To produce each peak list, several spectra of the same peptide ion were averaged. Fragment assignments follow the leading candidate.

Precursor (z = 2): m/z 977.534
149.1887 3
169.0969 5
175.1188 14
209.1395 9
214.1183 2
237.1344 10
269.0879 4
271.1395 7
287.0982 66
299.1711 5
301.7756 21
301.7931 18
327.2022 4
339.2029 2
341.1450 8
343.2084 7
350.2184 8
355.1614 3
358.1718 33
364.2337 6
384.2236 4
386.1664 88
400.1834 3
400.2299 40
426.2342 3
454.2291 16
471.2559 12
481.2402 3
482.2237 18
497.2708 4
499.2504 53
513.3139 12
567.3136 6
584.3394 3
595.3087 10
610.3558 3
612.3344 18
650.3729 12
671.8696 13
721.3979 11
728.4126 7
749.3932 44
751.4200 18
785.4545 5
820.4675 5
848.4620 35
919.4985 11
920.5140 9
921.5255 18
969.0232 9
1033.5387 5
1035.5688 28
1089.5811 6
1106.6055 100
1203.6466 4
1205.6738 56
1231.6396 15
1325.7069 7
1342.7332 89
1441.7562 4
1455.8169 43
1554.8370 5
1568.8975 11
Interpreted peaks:
175.1188 → y1
343.2084 → y3
400.2299 → y4
513.3139 → y5
650.3729 → y6
751.4200 → y7
921.5255 → y9
1035.5688 → y10
1106.6055 → y11
1205.6738 → y12
1342.7332 → y13
671.8696 → y13++
1455.8169 → y14
728.4126 → y14++
1568.8975 → y15
287.0982 → b3
386.1664 → b4
499.2504 → b5
612.3344 → b6
749.3932 → b7
848.4620 → b8
919.4985 → b9
1033.5387 → b10
1203.6466 → b12
1441.7562 → b14
1554.8370 → b15
1089.5811 → y11-NH3
1325.7069 → y13-NH3
269.0879 → b3-H2O
481.2402 → b5-H2O
482.2237 → b5-NH3
595.3087 → b6-NH3
358.1718 → a4
471.2559 → a5
584.3394 → a6
721.3979 → a7
820.4675 → a8
969.0232 → precursor-NH3++
169.0969 → PA internal
209.1395 → HV-CO internal
214.1183 → NV internal
237.1344 → HV internal
271.1395 → GNV internal
327.2022 → NVI internal
339.2029 → IGPA internal
350.2184 → IHV internal
364.2337 → IIH internal
384.2236 → GNVI internal
920.5140 → b9 M+1
Suggested sequence: DGNVIIHVANGITHIGPAR
Posterior probability: 99%
Alternatives: n/a
Elemental formula: C85H140N28O25 | Matched intensity: 90% | Cleavages seen: 14 of 18 | Residues whose order the peaks leave open: D1-N3, G11-I12, P17-A18

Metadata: The sample was taken from Escherichia coli. The experiment used HCD for fragmentation.